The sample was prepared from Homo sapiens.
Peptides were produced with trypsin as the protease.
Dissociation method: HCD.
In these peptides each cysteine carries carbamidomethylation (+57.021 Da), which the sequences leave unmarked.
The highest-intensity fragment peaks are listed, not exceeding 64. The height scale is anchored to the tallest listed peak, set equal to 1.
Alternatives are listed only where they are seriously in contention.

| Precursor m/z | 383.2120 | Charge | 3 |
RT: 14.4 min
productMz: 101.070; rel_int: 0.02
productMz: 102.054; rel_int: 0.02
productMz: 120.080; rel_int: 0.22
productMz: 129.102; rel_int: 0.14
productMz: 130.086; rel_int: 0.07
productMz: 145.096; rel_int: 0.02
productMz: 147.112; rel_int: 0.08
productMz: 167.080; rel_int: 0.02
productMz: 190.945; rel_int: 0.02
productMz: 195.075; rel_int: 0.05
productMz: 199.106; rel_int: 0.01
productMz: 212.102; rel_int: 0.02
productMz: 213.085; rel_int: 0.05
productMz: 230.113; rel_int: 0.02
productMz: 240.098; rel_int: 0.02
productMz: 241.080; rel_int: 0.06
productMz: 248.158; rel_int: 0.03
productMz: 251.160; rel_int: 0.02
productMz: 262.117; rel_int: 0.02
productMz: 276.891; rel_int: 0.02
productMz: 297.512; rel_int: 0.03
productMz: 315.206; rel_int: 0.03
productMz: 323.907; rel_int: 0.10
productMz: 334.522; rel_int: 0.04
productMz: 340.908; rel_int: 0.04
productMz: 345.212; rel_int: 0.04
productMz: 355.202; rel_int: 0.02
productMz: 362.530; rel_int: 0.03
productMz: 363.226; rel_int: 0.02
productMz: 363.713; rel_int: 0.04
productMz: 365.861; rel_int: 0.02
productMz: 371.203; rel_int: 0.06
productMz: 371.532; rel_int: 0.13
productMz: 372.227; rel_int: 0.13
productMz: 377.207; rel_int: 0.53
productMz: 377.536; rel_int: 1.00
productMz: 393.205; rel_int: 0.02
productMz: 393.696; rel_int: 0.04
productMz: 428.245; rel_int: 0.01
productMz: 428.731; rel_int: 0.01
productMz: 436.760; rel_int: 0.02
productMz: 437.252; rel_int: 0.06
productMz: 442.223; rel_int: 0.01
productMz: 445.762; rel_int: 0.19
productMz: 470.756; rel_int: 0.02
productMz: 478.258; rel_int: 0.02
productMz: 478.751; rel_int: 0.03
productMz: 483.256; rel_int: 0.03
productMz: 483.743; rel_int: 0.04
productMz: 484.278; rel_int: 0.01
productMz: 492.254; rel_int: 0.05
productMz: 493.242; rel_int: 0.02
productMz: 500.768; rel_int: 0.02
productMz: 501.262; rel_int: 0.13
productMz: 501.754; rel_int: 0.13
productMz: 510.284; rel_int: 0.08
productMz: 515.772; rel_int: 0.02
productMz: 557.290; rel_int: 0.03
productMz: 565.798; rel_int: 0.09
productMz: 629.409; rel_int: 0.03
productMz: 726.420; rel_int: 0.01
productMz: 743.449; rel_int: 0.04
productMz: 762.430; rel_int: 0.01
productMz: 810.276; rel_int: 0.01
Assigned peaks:
  147.112 y(1)
  248.158 y(2)
  345.212 y(3)
  251.160 y(4)²⁺
  629.409 y(5)
  315.206 y(5)²⁺
  743.449 y(6)
  372.227 y(6)²⁺
  445.762 y(7)²⁺
  297.512 y(7)³⁺
  510.284 y(8)²⁺
  501.262 b(8)²⁺
  129.102 y(1)-H2O
  130.086 y(1)-NH3
  726.420 y(6)-NH3
  363.226 y(6)-H2O²⁺
  363.713 y(6)-NH3²⁺
  436.760 y(7)-H2O²⁺
  437.252 y(7)-NH3²⁺
  240.098 b(2)-H2O
  241.080 b(2)-NH3
  393.205 b(6)-H2O²⁺
  393.696 b(6)-NH3²⁺
  442.223 b(7)-NH3²⁺
  492.254 b(8)-H2O²⁺
  101.070 a(1)
  230.113 a(2)
  377.207 precursor-H2O³⁺
  377.536 precursor-NH3³⁺
  199.106 internal PT
  262.117 internal FN
  102.054 Imm-E
  120.080 Imm-F
Top hit: QEFNKRPTK
Certainty: near certain
Could also be: -
Elemental formula: C50H82N16O15
Matched intensity: 74%
Observed mass: 1146.614 Da